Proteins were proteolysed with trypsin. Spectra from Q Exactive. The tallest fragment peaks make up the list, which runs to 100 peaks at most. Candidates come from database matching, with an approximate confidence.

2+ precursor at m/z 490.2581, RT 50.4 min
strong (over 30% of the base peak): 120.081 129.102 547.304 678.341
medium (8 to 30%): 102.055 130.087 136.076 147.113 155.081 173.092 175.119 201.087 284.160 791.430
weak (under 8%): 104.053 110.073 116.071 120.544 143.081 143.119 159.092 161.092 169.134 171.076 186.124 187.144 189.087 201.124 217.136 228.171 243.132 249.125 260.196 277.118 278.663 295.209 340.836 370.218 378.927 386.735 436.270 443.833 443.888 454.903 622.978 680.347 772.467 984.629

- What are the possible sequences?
  STLMGMIAR
Certainty: very strong
Also possible: none close

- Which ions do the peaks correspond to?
  104.05: imm M; 161.09: a2; 171.08: b2-H2O; 175.12: y1; 189.09: b2; 284.16: b3-H2O; 547.30: y5; 678.34: y6; 791.43: y7

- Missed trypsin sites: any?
  Missed sites: 0.